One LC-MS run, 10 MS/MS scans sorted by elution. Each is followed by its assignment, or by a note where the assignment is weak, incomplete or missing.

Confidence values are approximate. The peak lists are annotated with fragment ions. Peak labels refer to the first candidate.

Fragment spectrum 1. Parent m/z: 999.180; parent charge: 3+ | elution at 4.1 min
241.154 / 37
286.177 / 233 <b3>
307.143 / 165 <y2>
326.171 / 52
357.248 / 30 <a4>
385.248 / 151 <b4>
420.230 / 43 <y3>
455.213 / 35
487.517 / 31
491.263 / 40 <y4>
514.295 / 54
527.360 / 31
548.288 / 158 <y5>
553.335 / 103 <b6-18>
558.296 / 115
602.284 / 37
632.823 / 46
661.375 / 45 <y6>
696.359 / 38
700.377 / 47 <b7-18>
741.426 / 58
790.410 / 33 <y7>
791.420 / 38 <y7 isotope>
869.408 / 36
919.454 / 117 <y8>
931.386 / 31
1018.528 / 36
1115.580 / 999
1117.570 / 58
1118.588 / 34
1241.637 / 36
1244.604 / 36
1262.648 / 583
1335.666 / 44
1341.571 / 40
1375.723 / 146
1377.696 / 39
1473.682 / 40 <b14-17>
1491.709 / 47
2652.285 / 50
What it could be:
1. TALVSVM(ox)WANNETGLIFPIEEIGAIC(cam)K selected as M+3 (confidence 80%)

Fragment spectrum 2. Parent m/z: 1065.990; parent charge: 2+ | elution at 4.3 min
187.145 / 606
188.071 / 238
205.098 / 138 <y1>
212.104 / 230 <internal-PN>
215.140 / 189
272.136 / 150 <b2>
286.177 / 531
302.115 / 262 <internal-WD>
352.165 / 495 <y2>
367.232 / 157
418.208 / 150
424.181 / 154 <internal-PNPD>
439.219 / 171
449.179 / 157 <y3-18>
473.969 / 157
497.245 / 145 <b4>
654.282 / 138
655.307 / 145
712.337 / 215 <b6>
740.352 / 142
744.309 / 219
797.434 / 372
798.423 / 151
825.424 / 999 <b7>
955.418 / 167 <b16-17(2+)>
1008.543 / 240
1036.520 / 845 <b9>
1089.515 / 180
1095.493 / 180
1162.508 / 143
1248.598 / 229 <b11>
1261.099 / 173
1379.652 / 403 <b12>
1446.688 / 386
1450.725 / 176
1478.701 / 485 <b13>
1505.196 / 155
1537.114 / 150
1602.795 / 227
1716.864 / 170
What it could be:
1. RDPQTNLPNPDMVWDFW (confidence 99%)
Mods: none
Share of listed intensity explained: 48%
Backbone bonds with an ion: 10 of 16
Protein: Catalase (katA, Q9ZKX5)

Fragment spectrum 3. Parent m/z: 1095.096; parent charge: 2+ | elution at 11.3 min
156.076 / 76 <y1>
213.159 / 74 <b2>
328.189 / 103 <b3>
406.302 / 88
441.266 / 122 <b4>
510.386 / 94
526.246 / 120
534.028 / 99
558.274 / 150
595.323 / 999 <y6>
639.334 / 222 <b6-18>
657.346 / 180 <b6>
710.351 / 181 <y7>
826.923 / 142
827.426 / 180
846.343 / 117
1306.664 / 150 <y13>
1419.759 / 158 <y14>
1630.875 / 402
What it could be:
1. IVDLSEIIANAQVIDPSALAH (confidence 90%)
Mods: none
Share of listed intensity explained: 62%
Backbone bonds with an ion: 9 of 20
Protein: Transcription elongation factor GreA (greA, A0AAE7DTQ2)

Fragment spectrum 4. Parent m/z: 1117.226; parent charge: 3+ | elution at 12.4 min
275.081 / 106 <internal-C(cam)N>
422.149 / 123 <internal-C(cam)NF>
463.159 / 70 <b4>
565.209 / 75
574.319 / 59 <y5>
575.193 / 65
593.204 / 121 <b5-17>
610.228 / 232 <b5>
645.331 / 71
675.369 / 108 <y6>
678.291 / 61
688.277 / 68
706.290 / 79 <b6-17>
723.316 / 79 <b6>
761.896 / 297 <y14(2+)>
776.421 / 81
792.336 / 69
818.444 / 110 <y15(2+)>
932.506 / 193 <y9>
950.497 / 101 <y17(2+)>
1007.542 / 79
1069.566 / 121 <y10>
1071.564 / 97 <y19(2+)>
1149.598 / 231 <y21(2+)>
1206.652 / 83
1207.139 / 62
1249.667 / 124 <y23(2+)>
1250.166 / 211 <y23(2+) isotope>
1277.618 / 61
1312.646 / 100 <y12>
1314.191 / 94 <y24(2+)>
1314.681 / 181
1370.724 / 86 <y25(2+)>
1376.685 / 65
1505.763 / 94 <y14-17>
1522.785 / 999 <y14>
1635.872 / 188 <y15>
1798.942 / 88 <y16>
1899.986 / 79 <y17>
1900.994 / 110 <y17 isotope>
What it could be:
1. STC(cam)NFLESLGVE(me)VTYLPINEHGSITAEQVK (confidence 85%)
Mods: carbamidomethylation on C3 and methylation on E12
Share of listed intensity explained: 81%
Backbone bonds with an ion: 15 of 29
Protein: Cysteine desulfurase IscS (iscS, O25008)

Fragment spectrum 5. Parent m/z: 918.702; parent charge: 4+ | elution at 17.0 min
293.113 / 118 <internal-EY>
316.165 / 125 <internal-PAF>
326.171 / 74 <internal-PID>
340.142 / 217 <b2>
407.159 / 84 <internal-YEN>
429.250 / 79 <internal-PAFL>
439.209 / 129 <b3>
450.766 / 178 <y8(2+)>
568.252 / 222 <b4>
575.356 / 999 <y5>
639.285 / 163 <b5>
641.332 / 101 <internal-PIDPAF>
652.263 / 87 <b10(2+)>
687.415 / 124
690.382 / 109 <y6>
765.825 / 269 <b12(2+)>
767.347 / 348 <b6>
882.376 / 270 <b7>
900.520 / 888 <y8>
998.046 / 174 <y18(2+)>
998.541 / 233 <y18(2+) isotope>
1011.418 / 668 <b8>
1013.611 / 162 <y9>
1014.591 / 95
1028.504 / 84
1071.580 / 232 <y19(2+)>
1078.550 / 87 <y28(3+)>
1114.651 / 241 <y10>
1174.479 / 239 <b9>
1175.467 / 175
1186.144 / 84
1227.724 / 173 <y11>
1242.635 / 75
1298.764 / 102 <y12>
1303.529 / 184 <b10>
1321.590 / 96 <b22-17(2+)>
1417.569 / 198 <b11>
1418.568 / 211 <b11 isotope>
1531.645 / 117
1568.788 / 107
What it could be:
1. H(ox)WVEAQDEYENLFC(cam)VVNSHAITLPIDPAFLK (confidence 40%)
2. HW(ox)VEAQDEYENLFC(cam)VVNSHAITLPIDPAFLK (confidence 35%)

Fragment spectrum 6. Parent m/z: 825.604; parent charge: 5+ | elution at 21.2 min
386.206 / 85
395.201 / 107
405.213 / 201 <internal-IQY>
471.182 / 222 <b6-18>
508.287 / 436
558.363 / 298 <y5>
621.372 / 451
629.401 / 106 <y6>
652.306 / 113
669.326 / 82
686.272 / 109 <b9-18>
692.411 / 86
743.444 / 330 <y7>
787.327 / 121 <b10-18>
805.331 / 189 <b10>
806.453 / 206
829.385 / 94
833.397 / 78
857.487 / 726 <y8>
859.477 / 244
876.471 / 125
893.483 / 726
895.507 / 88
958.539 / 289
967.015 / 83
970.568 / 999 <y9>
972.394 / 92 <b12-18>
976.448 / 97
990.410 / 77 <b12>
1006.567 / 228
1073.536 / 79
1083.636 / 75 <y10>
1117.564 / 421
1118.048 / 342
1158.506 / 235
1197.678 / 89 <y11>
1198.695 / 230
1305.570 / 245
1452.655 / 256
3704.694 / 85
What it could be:
1. N(deam)GTSGASGATGQNGQTYSEQAIQYLQGQQNILNNAANLLK (confidence 55%)

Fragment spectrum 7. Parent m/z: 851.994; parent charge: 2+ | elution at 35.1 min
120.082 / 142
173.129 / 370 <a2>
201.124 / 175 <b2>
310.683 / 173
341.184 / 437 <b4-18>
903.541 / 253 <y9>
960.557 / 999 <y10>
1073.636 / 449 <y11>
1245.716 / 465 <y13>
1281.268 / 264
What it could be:
1. SLASVTAIGAIASLVAMK (confidence 90%)
Mods: none
Share of listed intensity explained: 84%
Backbone bonds with an ion: 5 of 17

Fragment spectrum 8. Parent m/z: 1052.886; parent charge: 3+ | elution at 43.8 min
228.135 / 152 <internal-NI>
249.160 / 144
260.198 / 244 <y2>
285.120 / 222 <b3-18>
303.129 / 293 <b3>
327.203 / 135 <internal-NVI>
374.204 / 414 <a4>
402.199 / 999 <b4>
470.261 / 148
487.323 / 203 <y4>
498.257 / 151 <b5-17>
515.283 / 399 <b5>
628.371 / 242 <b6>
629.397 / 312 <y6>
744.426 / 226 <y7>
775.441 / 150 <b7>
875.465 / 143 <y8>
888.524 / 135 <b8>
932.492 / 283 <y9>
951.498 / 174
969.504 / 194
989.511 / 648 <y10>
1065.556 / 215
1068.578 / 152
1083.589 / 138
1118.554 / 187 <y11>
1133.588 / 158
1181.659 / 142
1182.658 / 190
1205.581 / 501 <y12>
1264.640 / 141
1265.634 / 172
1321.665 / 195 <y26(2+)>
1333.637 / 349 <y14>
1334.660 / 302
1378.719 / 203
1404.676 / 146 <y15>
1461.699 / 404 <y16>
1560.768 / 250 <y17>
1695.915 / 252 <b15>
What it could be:
1. STNVILFIDEIHTIVGAGASEGGMDAANILK (confidence 99%)
Mods: none
Share of listed intensity explained: 76%
Backbone bonds with an ion: 19 of 30
Protein: Chaperone protein ClpB (clpB, A0A377IS57)

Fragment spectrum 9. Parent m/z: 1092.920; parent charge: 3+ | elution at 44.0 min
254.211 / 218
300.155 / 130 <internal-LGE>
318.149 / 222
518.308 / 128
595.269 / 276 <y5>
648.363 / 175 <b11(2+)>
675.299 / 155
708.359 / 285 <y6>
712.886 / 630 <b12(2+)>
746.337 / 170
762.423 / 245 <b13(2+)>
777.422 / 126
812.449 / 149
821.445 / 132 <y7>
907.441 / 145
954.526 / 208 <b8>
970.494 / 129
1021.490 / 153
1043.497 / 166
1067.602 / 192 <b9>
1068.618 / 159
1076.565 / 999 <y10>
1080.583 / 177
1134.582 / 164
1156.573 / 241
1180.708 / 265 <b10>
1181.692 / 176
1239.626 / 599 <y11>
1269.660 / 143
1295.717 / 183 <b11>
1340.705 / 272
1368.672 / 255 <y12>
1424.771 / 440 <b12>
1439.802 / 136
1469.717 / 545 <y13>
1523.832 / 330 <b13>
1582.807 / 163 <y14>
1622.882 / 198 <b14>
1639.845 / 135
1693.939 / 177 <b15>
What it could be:
1. IIVEIDRDLLDEVVAITEYPSALLGEFDK selected as M+1 (confidence 99%)
Mods: none
Share of listed intensity explained: 66%
Backbone bonds with an ion: 15 of 28
Protein: Glycine--tRNA ligase beta subunit (glyS, A0ABD6QZ72)

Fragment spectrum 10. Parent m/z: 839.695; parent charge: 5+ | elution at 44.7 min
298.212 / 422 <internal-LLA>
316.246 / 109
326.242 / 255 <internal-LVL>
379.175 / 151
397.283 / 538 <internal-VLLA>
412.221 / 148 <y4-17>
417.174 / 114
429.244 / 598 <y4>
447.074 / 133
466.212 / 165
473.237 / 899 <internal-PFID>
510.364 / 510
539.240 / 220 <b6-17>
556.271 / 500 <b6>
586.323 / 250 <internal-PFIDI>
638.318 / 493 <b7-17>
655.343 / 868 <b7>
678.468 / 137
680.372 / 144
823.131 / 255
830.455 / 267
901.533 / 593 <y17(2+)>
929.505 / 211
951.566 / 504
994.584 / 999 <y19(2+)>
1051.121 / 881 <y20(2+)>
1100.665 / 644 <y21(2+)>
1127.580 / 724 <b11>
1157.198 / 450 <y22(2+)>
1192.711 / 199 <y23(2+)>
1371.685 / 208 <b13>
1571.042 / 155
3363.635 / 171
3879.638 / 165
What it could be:
1. GDGLNVVPFIDIMLVLLAIVLSVSTFIAQGKIKVSLPNAK selected as M+1 (confidence 90%)
Mods: none
Share of listed intensity explained: 76%
Backbone bonds with an ion: 11 of 39

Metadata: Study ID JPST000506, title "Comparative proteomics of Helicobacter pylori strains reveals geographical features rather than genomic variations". Sample conditions: organism: Helicobacter pylori. Proteins were subjected to digestion with trypsin.